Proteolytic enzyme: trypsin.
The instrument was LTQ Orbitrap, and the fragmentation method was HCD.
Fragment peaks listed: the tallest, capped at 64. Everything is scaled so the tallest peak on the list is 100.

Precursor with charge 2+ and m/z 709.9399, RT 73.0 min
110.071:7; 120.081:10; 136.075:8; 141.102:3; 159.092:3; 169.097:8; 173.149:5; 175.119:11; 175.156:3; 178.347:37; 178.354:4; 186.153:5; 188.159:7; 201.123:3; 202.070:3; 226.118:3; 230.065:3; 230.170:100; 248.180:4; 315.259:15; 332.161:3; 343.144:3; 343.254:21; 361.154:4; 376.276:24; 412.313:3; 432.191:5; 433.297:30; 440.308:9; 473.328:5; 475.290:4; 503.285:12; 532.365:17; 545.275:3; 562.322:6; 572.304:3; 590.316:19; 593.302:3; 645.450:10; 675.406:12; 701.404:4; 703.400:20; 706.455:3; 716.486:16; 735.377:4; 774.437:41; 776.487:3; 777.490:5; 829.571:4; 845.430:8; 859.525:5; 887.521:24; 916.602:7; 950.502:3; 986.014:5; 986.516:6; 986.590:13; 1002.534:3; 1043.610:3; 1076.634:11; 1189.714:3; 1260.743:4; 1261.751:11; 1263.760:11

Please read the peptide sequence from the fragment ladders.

At charge 2+, a precursor m/z of 709.9399 gives a neutral mass of 1417.865 Da.

y series, C-terminal end first, starting from the mass of water plus a proton (19.018):
y1 376.276: +357.258 = K(+229.16)
y2 433.297: +57.021 = G
y3 532.365: +99.068 = V
y4 645.450: +113.085 = L/I
y5 716.486: +71.036 = A
y6 829.571: +113.085 = L/I
y7 916.602: +87.031 = S
y8 1076.634: +160.032 = C(+57.02)
Between the last y ion and the whole peptide (MH+): 342.24 = L/I with the terminal +229.16

With a proton (1.007) as the starting point, the b ladder from the N-terminus reads:
b1 343.254: +342.247 = L/I with the terminal +229.16
b2 503.285: +160.031 = C(+57.02)
b3 590.316: +87.031 = S
b4 703.400: +113.084 = L/I
b5 774.437: +71.037 = A
b6 887.521: +113.084 = L/I
b7 986.590: +99.069 = V
b8 1043.610: +57.020 = G
Gap between the last b ion and the whole peptide (MH+, less water): 357.25 = K(+229.16)

The peptide comes out as [+229.1629]-IC[+57.0215]SIALVGK[+229.1629], calculated mass 1417.873 Da. The mass differences alone cannot distinguish L from I.

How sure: very strong, 99%
Explained peaks: 376.276 y1 +K[+229.1629] | 433.297 y2 +G | 532.365 y3 +V | 645.450 y4 +L | 716.486 y5 +A | 829.571 y6 +I | 916.602 y7 +S | 1076.634 y8 +C[+57.0215] | 343.254 b1 +[+229.1629]-I | 503.285 b2 +C[+57.0215] | 590.316 b3 +S | 703.400 b4 +I | 774.437 b5 +A | 887.521 b6 +L | 986.590 b7 +V | 1043.610 b8 +G | 572.304 b3-H2O | 315.259 a1 | 475.290 a2 | 562.322 a3 | 675.406 a4 | 859.525 a6 | 201.123 SI internal | 343.144 C[+57.0215]SI-H2O internal | 361.154 C[+57.0215]SI internal | 432.191 C[+57.0215]SIA internal | 230.170 cleaved tag